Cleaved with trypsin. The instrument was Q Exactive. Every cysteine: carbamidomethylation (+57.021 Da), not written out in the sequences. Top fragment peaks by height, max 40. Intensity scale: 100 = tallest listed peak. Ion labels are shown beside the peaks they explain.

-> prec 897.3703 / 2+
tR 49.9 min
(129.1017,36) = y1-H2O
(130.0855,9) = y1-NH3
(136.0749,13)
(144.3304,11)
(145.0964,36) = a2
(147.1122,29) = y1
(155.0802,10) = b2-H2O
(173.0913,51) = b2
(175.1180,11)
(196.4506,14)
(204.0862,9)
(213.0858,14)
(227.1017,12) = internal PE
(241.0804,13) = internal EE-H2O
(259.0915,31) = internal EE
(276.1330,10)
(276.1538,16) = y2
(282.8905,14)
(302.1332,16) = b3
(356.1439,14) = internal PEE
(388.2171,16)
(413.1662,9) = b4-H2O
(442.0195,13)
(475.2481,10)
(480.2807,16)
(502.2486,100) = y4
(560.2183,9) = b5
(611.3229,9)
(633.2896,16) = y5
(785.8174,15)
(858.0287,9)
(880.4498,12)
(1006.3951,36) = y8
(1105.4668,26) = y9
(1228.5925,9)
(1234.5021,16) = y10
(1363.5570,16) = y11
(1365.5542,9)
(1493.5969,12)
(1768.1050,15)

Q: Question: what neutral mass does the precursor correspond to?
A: Result 1792.726 Da; calc: (m/z − 1.00728) × 2.

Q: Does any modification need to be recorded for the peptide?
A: No modifications to list.

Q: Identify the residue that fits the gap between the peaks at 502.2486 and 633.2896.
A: Delta = 131.0410; match: methionine (M) (residue mass 131.0405).

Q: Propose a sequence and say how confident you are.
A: TAEEEEVDEEMPEEK (prob. 0.99)